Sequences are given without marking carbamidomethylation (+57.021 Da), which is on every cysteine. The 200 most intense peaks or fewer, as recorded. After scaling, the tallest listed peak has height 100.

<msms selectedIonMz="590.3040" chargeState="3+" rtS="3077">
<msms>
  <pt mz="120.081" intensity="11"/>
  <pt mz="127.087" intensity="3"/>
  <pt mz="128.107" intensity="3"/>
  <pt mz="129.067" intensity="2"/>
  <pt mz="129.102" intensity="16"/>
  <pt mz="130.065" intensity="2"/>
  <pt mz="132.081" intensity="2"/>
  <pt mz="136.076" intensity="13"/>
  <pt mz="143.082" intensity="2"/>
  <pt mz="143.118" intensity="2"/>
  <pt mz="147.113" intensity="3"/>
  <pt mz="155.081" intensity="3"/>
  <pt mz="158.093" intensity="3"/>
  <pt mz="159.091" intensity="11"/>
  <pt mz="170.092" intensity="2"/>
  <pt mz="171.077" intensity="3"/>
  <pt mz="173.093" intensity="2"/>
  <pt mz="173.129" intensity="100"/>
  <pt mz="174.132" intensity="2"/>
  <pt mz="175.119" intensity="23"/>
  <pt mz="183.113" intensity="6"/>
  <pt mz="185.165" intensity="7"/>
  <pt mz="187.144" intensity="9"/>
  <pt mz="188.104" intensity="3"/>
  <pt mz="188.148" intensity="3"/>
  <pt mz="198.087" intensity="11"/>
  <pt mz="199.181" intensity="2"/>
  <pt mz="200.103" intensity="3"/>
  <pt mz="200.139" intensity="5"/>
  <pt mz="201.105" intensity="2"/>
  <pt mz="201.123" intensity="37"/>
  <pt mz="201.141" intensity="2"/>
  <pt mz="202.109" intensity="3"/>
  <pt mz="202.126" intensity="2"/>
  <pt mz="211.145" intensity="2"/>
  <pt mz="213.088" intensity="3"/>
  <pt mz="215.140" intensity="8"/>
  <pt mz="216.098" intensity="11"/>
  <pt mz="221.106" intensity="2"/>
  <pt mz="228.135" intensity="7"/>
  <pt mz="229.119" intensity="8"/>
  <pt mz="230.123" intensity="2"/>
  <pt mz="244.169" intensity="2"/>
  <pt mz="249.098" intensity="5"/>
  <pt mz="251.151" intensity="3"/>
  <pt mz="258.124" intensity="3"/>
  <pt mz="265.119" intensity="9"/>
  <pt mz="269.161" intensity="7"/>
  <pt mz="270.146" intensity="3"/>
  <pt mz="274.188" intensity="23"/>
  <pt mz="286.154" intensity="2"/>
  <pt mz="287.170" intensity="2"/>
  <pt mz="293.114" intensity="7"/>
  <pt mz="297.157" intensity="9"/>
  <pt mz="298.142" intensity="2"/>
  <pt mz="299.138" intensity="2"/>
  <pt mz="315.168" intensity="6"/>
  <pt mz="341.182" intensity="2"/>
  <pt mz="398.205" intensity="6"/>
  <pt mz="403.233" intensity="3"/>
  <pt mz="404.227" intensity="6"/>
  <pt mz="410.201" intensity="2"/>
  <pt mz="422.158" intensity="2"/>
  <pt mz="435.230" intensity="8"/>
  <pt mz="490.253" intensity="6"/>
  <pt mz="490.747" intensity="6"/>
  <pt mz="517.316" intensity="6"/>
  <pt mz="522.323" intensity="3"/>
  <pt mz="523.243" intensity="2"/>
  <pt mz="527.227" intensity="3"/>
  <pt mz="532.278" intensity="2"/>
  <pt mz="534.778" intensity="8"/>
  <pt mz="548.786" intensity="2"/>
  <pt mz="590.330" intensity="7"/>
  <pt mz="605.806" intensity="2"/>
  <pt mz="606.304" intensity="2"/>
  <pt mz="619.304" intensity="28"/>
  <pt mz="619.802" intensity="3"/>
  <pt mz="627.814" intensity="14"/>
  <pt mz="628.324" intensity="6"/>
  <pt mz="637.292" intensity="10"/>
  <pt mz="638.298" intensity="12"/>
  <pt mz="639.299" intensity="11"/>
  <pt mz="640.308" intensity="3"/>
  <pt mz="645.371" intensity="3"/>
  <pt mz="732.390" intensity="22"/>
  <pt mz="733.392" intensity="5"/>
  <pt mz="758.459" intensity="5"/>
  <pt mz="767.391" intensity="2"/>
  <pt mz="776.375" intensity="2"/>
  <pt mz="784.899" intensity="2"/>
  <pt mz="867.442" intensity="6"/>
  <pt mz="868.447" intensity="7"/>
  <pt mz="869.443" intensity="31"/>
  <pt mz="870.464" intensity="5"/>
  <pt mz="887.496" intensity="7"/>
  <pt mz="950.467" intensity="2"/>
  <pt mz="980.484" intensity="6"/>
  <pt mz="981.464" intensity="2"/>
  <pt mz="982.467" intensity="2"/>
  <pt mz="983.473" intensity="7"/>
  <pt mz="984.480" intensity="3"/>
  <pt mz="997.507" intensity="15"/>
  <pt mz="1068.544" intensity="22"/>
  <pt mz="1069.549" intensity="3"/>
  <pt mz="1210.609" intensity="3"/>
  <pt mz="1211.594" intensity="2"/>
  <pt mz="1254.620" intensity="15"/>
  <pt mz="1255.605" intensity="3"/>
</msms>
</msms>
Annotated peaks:
ion	m/z
y1-NH3	158.093
Imm-W	159.091
a2	173.129
a2 M+1	174.132
y1	175.119
b2-H2O	183.113
int. NT-CO	188.104
int. NT-H2O	198.087
int. AQ	200.103
int. LN-CO	200.139
b2	201.123
b2 M+1	202.126
int. NT	216.098
int. LN	228.135
int. EV	229.119
int. EV M+1	230.123
int. HL	251.151
y4-NH3 2+	258.124
y2	274.188
int. VW	286.154
a3	287.170
b3-H2O	297.157
b3-NH3	298.142
b3	315.168
b4-H2O	398.205
y3	403.233
y7 2+	435.230
y8-H2O 2+	490.253
y8-NH3 2+	490.747
int. WAQH	523.243
y4	532.278
y9 2+	534.778
y5	619.304
y10 2+	627.814
y6	732.390
y6 M+1	733.392
y13-NH3 2+	776.375
y13 2+	784.899
y7	869.443
y8-NH3	980.484
y8	997.507
y9	1068.544
y9 M+1	1069.549
y10	1254.620
Possible peptides:
1. SLNTVWAQHLSEEVR - 99%
Modified residues: none | Calculated monoisotopic mass: 1767.8904 Da | Precursor mass error: -0.1 ppm | Neutral mass: 1767.890 Da | Order not fixed by the main ion series: S1-L2, T4-V5

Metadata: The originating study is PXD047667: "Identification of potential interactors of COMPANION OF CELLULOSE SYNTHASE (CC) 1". The biological material was derived from Arabidopsis thaliana. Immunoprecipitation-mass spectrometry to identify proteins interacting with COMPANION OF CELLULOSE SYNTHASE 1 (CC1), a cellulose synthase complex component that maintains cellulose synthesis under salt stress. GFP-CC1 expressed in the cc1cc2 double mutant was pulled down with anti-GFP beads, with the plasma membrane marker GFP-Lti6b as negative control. Experimental condition: material: seedlings; time: 10 days growth; medium: liquid half-strength Murashige and Skoog with 1% sucrose; extract: microsomal fraction, anti-GFP immunoprecipitation. The protease used was trypsin. The mass spectrometer used was Q Exactive HF, with HCD as the fragmentation method.